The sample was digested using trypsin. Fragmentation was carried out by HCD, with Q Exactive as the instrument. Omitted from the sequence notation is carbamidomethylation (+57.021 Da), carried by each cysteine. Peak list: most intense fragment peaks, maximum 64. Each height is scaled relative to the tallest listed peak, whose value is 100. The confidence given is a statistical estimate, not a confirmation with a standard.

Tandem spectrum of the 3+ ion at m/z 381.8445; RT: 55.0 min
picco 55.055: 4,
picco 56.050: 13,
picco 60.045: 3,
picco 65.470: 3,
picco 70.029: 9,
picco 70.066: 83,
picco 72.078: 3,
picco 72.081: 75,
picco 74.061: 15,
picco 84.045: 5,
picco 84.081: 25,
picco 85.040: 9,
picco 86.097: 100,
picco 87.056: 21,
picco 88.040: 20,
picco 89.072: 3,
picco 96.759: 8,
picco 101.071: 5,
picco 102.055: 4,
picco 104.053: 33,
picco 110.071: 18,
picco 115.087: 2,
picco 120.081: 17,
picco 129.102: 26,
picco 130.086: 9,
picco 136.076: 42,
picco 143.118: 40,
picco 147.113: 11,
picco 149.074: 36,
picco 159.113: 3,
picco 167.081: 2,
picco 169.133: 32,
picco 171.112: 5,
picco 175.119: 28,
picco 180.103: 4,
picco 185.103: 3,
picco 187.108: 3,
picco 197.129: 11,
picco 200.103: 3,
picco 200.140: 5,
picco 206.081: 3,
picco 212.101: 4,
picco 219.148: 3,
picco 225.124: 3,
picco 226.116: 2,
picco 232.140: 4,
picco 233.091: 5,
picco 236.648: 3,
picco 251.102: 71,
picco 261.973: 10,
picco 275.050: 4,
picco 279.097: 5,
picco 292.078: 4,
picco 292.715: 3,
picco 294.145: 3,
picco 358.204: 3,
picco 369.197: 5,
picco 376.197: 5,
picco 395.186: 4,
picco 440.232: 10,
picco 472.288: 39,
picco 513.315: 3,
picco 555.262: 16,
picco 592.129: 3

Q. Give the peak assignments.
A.
175.119  y1 +R
232.140  y2 +G
369.197  y3 +H
185.103  y3^2
440.232  y4 +A
555.262  y5 +D
376.197  y7^2 +PV
279.097  b2 +DY
88.040  a1
251.102  a2
169.133  int PV-CO
197.129  int PV
212.101  int NP
70.066  immonium P
72.081  immonium V
87.056  immonium N
110.071  immonium H
136.076  immonium Y

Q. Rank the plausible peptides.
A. DYNPVDAHGR, probability 99%